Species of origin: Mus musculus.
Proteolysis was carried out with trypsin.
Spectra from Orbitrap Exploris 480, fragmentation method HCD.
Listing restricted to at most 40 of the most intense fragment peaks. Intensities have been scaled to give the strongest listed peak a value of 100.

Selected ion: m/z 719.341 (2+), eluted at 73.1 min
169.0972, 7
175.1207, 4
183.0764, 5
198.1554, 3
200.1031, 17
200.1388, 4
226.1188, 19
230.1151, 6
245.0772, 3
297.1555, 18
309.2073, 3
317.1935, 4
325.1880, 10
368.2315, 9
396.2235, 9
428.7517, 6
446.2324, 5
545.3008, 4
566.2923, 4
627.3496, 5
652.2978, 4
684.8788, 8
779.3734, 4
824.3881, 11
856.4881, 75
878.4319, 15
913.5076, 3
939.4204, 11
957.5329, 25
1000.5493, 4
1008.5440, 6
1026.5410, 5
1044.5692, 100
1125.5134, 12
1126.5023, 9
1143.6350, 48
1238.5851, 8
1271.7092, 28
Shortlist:
#1 AQIWDTAGQERY | probable, 90%
Formula: C63H92N18O21; Calculated monoisotopic mass: 1436.6684 Da; Matched intensity: 13%; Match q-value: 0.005; Observed mass: 1436.667 Da; Peptide ends: one end was not made by the enzyme; Order taken from the database: A1-Q2, T6-A7, G8-Y12
Fragment assignments: b2 (200.1031), y9 (1125.5134), y7 (824.3881), y8 (939.4204), y10 (1238.5851), b2-NH3 (183.0764), y5 (652.2978)